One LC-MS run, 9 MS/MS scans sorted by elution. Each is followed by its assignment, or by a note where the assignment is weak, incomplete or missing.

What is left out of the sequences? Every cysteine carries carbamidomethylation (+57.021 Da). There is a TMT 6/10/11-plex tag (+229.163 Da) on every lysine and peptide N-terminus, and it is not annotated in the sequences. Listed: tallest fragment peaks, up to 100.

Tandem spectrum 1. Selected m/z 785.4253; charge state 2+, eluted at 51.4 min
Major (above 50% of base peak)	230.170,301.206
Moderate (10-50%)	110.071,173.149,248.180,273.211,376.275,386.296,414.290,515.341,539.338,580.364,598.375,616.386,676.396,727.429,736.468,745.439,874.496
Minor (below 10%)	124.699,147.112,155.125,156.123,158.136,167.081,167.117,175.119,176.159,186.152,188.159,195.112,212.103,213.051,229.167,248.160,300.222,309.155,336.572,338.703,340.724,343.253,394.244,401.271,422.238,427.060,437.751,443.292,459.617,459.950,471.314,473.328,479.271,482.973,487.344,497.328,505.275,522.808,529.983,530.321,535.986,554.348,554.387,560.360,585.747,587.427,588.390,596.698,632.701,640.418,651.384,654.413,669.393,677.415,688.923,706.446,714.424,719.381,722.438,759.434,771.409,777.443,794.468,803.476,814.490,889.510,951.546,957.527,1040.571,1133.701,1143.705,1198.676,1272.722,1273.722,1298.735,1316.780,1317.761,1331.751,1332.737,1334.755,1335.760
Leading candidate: ALTT[Phospho]PTHYK [99%]
Labelled peaks: 110.071 is Imm-H | 230.170 is tag ion | 273.211 is a1 | 301.206 is b1 | 376.275 is y1 | 386.296 is a2 | 414.290 is b2 | 437.751 is y5^2 | 479.271 is y6-H3PO4^2 | 487.344 is a3 | 497.328 is b3-H2O | 515.341 is b3 | 539.338 is y2 | 598.375 is b4-H3PO4 | 676.396 is y3 | 759.434 is y4-H2O | 777.443 is y4 | 874.496 is y5 | 957.527 is y6-H3PO4

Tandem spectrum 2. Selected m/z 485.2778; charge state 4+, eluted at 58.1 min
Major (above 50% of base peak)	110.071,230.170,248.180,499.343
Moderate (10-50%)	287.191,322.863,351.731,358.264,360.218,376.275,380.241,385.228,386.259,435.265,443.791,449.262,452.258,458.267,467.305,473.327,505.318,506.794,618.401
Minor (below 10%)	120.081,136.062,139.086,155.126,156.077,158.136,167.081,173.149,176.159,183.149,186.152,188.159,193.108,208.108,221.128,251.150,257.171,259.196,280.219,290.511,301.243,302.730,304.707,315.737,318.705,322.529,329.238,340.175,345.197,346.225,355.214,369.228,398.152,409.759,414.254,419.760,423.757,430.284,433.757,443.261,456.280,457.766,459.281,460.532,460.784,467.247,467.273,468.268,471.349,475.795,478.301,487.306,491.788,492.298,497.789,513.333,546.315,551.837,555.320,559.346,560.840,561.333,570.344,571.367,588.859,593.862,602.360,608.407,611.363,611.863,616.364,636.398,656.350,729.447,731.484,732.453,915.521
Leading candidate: KDGSS[Phospho]PPLLEK [95%]
Labelled peaks: 230.170 is tag ion | 351.731 is b2^2 | 358.264 is y1-H2O | 376.275 is y1 | 380.241 is b3^2 | 423.757 is b4^2 | 458.267 is b5-H3PO4^2 | 460.784 is prec-H3PO4^4 | 487.306 is y2-H2O | 505.318 is y2 | 506.794 is b6-H3PO4^2 | 555.320 is b7-H3PO4^2 | 611.863 is b8-H3PO4^2 | 618.401 is y3 | 731.484 is y4 | 915.521 is b5-H3PO4

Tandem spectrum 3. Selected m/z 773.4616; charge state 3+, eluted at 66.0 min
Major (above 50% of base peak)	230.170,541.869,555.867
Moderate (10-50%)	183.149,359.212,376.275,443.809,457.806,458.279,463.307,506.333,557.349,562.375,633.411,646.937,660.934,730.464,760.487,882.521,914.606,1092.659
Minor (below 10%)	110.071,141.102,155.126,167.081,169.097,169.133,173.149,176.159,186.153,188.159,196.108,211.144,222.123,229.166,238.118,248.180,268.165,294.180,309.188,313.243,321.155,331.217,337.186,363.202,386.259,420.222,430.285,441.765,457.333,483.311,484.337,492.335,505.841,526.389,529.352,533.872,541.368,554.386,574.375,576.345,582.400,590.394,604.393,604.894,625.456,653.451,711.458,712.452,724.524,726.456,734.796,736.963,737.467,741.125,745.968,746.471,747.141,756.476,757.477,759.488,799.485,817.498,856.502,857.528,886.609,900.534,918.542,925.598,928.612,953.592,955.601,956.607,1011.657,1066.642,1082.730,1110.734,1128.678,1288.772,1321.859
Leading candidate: EVVKPVPITS[Phospho]PAVSK [80%]; else EVVKPVPIT[Phospho]SPAVSK [15%]
Labelled peaks (best match): 141.102 is internal PA-CO | 169.097 is internal PA | 183.149 is internal PI-CO | 211.144 is internal PI | 230.170 is tag ion | 268.165 is internal PAV | 294.180 is internal PVP | 331.217 is a1 | 359.212 is b1 | 376.275 is y1 | 430.285 is a2 | 457.333 is internal VK | 457.806 is b4^2 | 458.279 is b2 | 463.307 is y2 | 506.333 is b5^2 | 529.352 is a3 | 554.386 is internal VKP | 555.867 is b6^2 | 557.349 is b3 | 562.375 is y3 | 604.393 is b7^2 | 604.894 is b7^2 iso1 | 633.411 is y4 | 653.451 is internal VVKP | 660.934 is b8^2 | 711.458 is b9^2 | 712.452 is y5-H2O | 730.464 is y5 | 745.968 is b10-H3PO4^2 | 746.471 is b10-H3PO4^2 iso1 | 799.485 is y6-H3PO4 | 886.609 is a4 | 900.534 is y7-H3PO4 | 914.606 is b4 | 1011.657 is b5 | 1082.730 is a6 | 1110.734 is b6

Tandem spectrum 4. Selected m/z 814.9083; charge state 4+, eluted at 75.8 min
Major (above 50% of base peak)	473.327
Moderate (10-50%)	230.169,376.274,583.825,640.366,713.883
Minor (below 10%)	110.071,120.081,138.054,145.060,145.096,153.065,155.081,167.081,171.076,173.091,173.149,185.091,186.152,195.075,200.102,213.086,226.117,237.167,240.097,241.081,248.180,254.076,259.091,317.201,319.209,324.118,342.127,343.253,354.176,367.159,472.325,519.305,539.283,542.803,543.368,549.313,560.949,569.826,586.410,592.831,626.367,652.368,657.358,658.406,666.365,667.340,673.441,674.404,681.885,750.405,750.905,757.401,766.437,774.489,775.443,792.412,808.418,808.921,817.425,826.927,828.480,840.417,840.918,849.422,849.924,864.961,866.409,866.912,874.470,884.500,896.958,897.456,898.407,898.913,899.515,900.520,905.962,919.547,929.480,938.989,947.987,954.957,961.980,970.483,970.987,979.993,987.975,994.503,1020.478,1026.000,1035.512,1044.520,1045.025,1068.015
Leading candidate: SFSKEELM[Oxidation]SS[Phospho]DLEETAGSTSIPK [80%]; else SFSKEELM[Oxidation]S[Phospho]SDLEETAGSTSIPK [20%]
Labelled peaks (best match): 120.081 is Imm-F | 145.060 is internal GS | 145.096 is internal TA-CO | 155.081 is internal TA-H2O | 173.091 is internal TA | 230.169 is tag ion | 237.167 is y2^2 | 241.081 is internal EE-H2O | 259.091 is internal EE | 317.201 is b1 | 376.274 is y1 | 473.327 is y2 | 519.305 is b5^2 | 583.825 is b6^2 | 586.410 is y3 | 640.366 is b7^2 | 673.441 is y4 | 713.883 is b8^2 | 757.401 is b9^2 | 774.489 is y5 | 849.422 is b11-H3PO4^2 | 849.924 is b11-H3PO4^2 iso1 | 898.407 is b11^2 | 905.962 is b12-H3PO4^2 | 954.957 is b12^2 | 970.483 is b13-H3PO4^2

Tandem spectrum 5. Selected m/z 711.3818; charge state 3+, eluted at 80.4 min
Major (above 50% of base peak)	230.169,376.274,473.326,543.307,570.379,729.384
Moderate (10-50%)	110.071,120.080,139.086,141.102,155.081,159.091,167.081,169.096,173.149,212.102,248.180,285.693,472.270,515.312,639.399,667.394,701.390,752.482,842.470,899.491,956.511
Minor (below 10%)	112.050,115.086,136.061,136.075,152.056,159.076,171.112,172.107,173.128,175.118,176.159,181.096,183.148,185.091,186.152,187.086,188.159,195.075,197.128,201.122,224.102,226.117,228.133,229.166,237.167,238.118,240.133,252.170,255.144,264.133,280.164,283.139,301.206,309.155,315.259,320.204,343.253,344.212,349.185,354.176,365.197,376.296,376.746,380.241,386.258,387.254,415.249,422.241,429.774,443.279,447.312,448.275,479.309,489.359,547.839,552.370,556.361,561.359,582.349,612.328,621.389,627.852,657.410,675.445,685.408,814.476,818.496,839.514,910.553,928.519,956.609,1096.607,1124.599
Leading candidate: GGAGAWLGGPAASLS[Phospho]PPK [98%]
Labelled peaks: 141.102 is internal PA-CO | 155.081 is internal GP | 159.076 is internal AS | 159.091 is Imm-W | 169.096 is internal PA | 171.112 is internal LG | 173.128 is internal SL-CO | 201.122 is internal SL | 212.102 is internal GGP | 226.117 is internal GPA | 228.133 is internal LGG | 230.169 is tag ion | 237.167 is y2^2 | 240.133 is internal PAA | 283.139 is internal GGPA | 285.693 is y3^2 | 320.204 is y4-H3PO4^2 | 344.212 is b2 | 376.274 is y1 | 376.746 is y5-H3PO4^2 | 387.254 is a3 | 415.249 is b3 | 472.270 is b4 | 473.326 is y2 | 515.312 is a5 | 543.307 is b5 | 552.370 is y3-H2O | 570.379 is y3 | 639.399 is y4-H3PO4 | 701.390 is a6 | 729.384 is b6 | 752.482 is y5-H3PO4 | 814.476 is a7 | 839.514 is y6-H3PO4 | 842.470 is b7 | 899.491 is b8 | 910.553 is y7-H3PO4 | 928.519 is a9 | 956.511 is b9 | 1096.607 is a11 | 1124.599 is b11

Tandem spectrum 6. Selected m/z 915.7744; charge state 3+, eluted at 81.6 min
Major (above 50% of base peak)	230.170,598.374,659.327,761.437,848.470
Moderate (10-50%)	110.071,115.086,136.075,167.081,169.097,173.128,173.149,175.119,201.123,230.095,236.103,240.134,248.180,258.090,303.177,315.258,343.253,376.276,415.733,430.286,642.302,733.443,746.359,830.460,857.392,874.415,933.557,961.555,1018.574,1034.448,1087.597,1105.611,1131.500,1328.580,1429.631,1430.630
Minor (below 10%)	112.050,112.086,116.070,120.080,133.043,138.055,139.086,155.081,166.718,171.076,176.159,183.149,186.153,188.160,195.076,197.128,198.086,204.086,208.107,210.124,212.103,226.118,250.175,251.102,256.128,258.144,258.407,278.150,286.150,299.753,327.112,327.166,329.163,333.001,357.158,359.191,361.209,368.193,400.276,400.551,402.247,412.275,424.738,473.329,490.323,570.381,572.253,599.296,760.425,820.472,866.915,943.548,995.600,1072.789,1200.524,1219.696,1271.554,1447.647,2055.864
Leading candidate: LSPAYSLGSLTGAS[Phospho]PCQSPCVQR [90%]
Labelled peaks: 112.086 is Imm-R-NH3 | 133.043 is Imm-C(cam) | 136.075 is Imm-Y | 169.097 is internal PA | 173.128 is internal SL-CO | 175.119 is y1 | 201.123 is internal SL | 230.095 is internal PC-CO | 230.170 is tag ion | 240.134 is internal SLG-H2O | 251.102 is internal YS | 256.128 is internal SPA | 258.090 is internal PC | 258.144 is internal SLG | 286.150 is y2-NH3 | 303.177 is y2 | 315.258 is a1 | 343.253 is b1 | 357.158 is internal PCV | 359.191 is internal GSLT | 402.247 is y3 | 412.275 is b2-H2O | 430.286 is b2 | 570.381 is a4 | 598.374 is b4 | 642.302 is y5-NH3 | 659.327 is y5 | 733.443 is a5 | 746.359 is y6 | 761.437 is b5 | 820.472 is a6 | 830.460 is b6-H2O | 848.470 is b6 | 857.392 is y7-NH3 | 874.415 is y7 | 933.557 is a7 | 943.548 is b7-H2O | 961.555 is b7 | 1018.574 is b8 | 1034.448 is y8 | 1087.597 is b9-H2O | 1105.611 is b9 | 1131.500 is y9 | 1200.524 is y10-H3PO4 | 1271.554 is y11-H3PO4 | 1328.580 is y12-H3PO4 | 1429.631 is y13-H3PO4 | 1430.630 is y13-H3PO4 iso1

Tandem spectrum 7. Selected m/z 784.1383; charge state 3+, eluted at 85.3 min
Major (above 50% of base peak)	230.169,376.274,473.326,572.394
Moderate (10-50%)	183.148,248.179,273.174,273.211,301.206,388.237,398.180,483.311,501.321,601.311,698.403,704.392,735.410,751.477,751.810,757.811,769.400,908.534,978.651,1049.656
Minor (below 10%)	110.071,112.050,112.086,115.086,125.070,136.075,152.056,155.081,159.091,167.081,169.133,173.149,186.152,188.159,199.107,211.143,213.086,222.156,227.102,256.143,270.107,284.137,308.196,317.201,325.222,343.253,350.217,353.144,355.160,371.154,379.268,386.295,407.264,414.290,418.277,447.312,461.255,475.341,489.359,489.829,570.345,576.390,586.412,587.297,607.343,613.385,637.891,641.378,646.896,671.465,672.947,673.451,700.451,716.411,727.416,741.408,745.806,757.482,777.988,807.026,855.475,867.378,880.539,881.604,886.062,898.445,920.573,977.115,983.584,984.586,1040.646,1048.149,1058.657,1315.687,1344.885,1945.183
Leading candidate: ALSS[Phospho]AGPIPIRPPIVPVK [95%]
Labelled peaks: 112.086 is Imm-R-NH3 | 230.169 is tag ion | 273.211 is a1 | 301.206 is b1 | 308.196 is internal PIP | 376.274 is y1 | 386.295 is a2 | 407.264 is internal PPIV | 414.290 is b2 | 473.326 is a3 | 475.341 is y2 | 483.311 is b3-H2O | 489.829 is y7^2 | 501.321 is b3 | 570.345 is b4-H3PO4 | 572.394 is y3 | 637.891 is b11-H3PO4^2 | 641.378 is b5-H3PO4 | 671.465 is y4 | 672.947 is y10^2 | 673.451 is y10^2 iso1 | 698.403 is b6-H3PO4 | 735.410 is b12^2 | 751.477 is prec-H3PO4^3 | 751.810 is prec-H3PO4^3 iso1 | 881.604 is y6 | 908.534 is b8-H3PO4 | 978.651 is y7 | 1344.885 is y10

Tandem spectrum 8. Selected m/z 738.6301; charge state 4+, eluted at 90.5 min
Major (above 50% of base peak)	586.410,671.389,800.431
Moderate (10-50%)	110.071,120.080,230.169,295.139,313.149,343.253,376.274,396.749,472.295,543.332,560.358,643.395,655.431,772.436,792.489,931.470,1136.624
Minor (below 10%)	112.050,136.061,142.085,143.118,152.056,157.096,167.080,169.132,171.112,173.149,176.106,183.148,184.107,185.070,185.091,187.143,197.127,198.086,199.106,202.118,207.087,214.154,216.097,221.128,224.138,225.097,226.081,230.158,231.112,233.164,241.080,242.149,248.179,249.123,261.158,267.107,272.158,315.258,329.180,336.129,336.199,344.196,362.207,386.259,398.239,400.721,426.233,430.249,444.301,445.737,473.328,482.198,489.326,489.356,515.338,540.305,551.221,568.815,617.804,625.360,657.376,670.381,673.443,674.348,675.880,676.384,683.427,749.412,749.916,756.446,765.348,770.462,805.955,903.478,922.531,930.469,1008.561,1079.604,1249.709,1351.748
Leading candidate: LEAQEMPSQLFTLGASEHS[Phospho]PLK [99%]
Labelled peaks: 110.071 is Imm-H | 120.080 is Imm-F | 143.118 is internal LG-CO | 157.096 is internal PS-CO | 167.080 is internal PS-H2O | 171.112 is internal LG | 185.091 is internal PS | 198.086 is internal SQ-H2O | 214.154 is internal QL-CO | 216.097 is internal SQ | 221.128 is internal FT-CO | 230.169 is tag ion | 231.112 is internal FT-H2O | 233.164 is internal LF-CO | 242.149 is internal QL | 249.123 is internal FT | 261.158 is internal LF | 267.107 is internal EH | 272.158 is internal TLG | 295.139 is internal PSQ-H2O | 313.149 is internal PSQ | 315.258 is a1 | 329.180 is internal SQL | 343.253 is b1 | 344.196 is internal LFT-H2O | 362.207 is internal LFT | 376.274 is y1 | 396.749 is y5-H3PO4^2 | 426.233 is internal PSQL | 444.301 is a2 | 445.737 is y5^2 | 472.295 is b2 | 489.356 is y2 | 515.338 is a3 | 540.305 is y8-H3PO4^2 | 543.332 is b3 | 568.815 is y9-H3PO4^2 | 586.410 is y3 | 617.804 is y9^2 | 625.360 is y10-H3PO4^2 | 643.395 is a4 | 655.431 is y4-H3PO4 | 671.389 is b4 | 674.348 is y10^2 | 675.880 is y11-H3PO4^2 | 676.384 is y11-H3PO4^2 iso1 | 749.412 is y12-H3PO4^2 | 749.916 is y12-H3PO4^2 iso1 | 772.436 is a5 | 792.489 is y5-H3PO4 | 800.431 is b5 | 805.955 is y13-H3PO4^2 | 903.478 is a6 | 931.470 is b6 | 1008.561 is y7-H3PO4 | 1079.604 is y8-H3PO4 | 1136.624 is y9-H3PO4 | 1249.709 is y10-H3PO4

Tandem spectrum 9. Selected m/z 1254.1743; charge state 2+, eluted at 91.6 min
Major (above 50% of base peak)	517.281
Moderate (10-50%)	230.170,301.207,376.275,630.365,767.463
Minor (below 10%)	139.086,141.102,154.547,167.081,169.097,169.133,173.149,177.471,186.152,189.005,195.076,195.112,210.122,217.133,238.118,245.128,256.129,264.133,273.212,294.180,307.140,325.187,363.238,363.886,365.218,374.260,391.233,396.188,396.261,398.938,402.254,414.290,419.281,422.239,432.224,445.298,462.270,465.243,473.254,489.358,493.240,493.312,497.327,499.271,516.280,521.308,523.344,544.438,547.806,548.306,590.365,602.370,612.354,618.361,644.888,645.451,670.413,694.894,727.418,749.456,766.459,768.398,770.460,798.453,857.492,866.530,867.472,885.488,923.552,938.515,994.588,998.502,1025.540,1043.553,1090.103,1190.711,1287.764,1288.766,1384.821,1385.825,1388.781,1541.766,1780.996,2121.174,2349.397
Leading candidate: ATDIPASAS[Phospho]PPPVAGVPFFK [98%]
Labelled peaks: 141.102 is internal PA-CO | 169.097 is internal PA | 195.112 is internal PP | 217.133 is internal PF-CO | 230.170 is tag ion | 238.118 is internal PAS-H2O | 245.128 is internal PF | 256.129 is internal PAS | 273.212 is a1 | 294.180 is internal PPV | 301.207 is b1 | 325.187 is internal PVAG | 365.218 is internal PPVA | 374.260 is a2 | 376.275 is y1 | 391.233 is internal PPPV | 402.254 is b2 | 422.239 is internal PPVAG | 462.270 is internal PPPVA | 499.271 is b3-H2O | 517.281 is b3 | 521.308 is internal PPVAGV | 523.344 is y2 | 602.370 is a4 | 612.354 is b4-H2O | 630.365 is b4 | 670.413 is y3 | 727.418 is b5 | 749.456 is y4-H2O | 767.463 is y4 | 770.460 is a6 | 798.453 is b6 | 857.492 is a7 | 866.530 is y5 | 867.472 is b7-H2O | 885.488 is b7 | 923.552 is y6 | 938.515 is b8-H2O | 994.588 is y7 | 1025.540 is b9-H3PO4 | 1190.711 is y9 | 1287.764 is y10 | 1384.821 is y11

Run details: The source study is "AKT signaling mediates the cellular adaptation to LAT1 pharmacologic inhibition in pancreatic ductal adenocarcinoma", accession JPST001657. The sample derives from Homo sapiens. Proteolytic enzyme: trypsin. Analysis was carried out on Q Exactive.